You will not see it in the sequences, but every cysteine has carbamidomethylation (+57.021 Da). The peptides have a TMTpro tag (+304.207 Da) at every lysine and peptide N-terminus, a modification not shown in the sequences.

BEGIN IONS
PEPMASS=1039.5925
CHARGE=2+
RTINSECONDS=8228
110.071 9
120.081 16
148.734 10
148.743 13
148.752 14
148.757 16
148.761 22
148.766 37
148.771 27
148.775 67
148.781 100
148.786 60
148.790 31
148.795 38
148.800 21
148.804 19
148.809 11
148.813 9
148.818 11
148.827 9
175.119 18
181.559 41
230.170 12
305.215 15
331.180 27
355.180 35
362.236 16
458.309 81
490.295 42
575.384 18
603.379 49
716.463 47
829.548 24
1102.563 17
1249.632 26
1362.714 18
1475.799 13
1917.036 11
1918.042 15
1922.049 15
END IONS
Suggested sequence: GQLLIFGATNWDLIGR (confident, 99%)
PTMs: only the fixed ones; Molecular formula: C90[13C]7H153N23[15N]2O25; Theoretical neutral mass: 2077.1645 Da; Share of listed intensity explained: 37%; Protein match: Protein RCC2 (RCC2, Q9P258); Position in protein: 104-119; Organism: Homo sapiens; Observed mass: 2077.170 Da
Peak annotations: 120.081 -> imm. F, 175.119 -> y1, 305.215 -> intact tag, 362.236 -> b1, 458.309 -> y4, 490.295 -> b2, 575.384 -> a3, 603.379 -> b3, 716.463 -> b4, 829.548 -> b5, 1102.563 -> y10, 1249.632 -> y11, 1362.714 -> y12, 1475.799 -> y13

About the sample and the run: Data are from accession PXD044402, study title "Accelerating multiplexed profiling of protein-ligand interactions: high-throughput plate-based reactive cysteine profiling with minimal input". Sample organism: Homo sapiens. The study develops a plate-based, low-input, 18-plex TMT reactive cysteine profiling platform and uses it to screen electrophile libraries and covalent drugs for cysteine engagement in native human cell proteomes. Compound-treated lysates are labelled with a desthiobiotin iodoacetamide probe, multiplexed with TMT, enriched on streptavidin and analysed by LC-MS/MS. Sample conditions: strain: HEK293T; material: cell lysate; extract: DBIA-labelled cysteine peptides, streptavidin enrichment. enzyme=trypsin. The spectra come from Orbitrap Eclipse, and fragmentation was by HCD.